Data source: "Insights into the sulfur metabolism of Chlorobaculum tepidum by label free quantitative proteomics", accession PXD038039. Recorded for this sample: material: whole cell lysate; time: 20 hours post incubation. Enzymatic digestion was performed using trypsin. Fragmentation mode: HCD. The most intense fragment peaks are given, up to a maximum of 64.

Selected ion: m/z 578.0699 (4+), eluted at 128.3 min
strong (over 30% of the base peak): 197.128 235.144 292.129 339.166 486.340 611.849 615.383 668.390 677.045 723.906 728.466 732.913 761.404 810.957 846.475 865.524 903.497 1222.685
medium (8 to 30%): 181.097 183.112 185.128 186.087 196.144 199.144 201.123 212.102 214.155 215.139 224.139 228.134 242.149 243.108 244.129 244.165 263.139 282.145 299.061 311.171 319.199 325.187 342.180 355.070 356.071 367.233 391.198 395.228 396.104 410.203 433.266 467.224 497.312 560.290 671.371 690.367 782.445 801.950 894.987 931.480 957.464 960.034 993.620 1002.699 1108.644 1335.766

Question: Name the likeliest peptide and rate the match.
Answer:
  VYQINAGVEINDKHLEVIVR (99%)

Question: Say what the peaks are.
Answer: {"a2": 235.144, "y14(2+)": 810.957, "y7": 865.524, "y16(2+)": 903.497, "y12(2+)": 732.913, "y6": 728.466, "y11(2+)": 668.390, "int. YQ": 292.129, "y10(2+)": 611.849, "y15(2+)": 846.475, "y5": 615.383, "y10": 1222.685, "y12-H2O(2+)": 723.906, "y4": 486.340, "int. QI-CO": 214.155, "b2": 263.139, "b3": 391.198, "y7(2+)": 433.266, "int. NAG": 243.108, "y13(2+)": 782.445, "int. IN": 228.134, "int. NA": 186.087, "y8": 993.620, "y11": 1335.766, "y9": 1108.644, "y17(2+)": 960.034, "y8(2+)": 497.312, "b9-NH3": 957.464, "int. NAGV": 342.180, "y16-NH3(2+)": 894.987, "int. QI": 242.149, "y14-H2O(2+)": 801.950, "int. DK": 244.129}

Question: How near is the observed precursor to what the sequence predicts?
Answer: A theoretical m/z of 578.0708 puts the error at -1.5 ppm.